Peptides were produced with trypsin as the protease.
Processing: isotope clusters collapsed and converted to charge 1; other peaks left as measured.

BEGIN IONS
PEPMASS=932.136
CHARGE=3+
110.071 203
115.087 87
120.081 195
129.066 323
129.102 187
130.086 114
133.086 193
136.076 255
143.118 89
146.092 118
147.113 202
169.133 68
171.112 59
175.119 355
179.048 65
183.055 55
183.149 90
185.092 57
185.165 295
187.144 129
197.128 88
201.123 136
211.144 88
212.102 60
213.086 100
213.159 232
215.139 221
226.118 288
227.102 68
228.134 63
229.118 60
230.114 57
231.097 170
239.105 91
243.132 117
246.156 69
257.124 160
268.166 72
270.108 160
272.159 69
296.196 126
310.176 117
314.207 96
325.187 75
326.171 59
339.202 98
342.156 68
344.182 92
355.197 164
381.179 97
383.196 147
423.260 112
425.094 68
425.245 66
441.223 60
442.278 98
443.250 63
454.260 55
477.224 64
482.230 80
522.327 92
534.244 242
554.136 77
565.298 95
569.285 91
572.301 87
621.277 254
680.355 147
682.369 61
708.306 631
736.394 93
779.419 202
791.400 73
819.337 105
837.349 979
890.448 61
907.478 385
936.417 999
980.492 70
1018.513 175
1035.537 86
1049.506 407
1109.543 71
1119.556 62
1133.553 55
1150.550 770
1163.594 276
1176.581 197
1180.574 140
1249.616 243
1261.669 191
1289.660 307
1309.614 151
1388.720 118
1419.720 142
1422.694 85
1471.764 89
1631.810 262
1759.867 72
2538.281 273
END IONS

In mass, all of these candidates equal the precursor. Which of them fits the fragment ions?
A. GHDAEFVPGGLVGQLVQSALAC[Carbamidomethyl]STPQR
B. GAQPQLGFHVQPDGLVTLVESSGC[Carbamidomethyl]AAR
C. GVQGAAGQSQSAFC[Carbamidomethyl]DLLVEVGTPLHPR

B
Matched b and y ions: 1 for A, 20 for B and 1 for C.

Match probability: 99%
Fragment annotation:
| m/z | ion |
|---|---|
| 110.071 | imm. H |
| 120.081 | imm. F |
| 129.066 | b2 |
| 143.118 | int. LG-CO |
| 171.112 | int. LG |
| 175.119 | y1 |
| 185.092 | int. PD-CO |
| 185.165 | int. LV-CO |
| 187.144 | int. TL-CO |
| 197.128 | int. TL-H2O |
| 201.123 | int. VT |
| 213.086 | int. PD |
| 213.159 | int. LV |
| 215.139 | int. TL |
| 226.118 | int. QP |
| 228.134 | int. VQ |
| 229.118 | int. VE |
| 246.156 | y2 |
| 257.124 | b3 |
| 270.108 | int. PDG |
| 296.196 | int. LVT-H2O |
| 314.207 | int. LVT |
| 325.187 | int. VQP |
| 339.202 | int. PQL |
| 342.156 | int. GFH |
| 441.223 | int. GFHV |
| 443.250 | int. TLVE |
| 477.224 | y4 |
| 482.230 | b5 |
| 534.244 | y5 |
| 621.277 | y6 |
| 680.355 | int. PQLGFH |
| 708.306 | y7 |
| 819.337 | y8-H2O |
| 837.349 | y8 |
| 936.417 | y9 |
| 1018.513 | b10-NH3 |
| 1035.537 | b10 |
| 1049.506 | y10 |
| 1150.550 | y11 |
| 1163.594 | b11 |
| 1249.616 | y12 |
| 1419.720 | y14 |
| 1631.810 | y16 |
| 1759.867 | y17 |
| 2538.281 | y24 |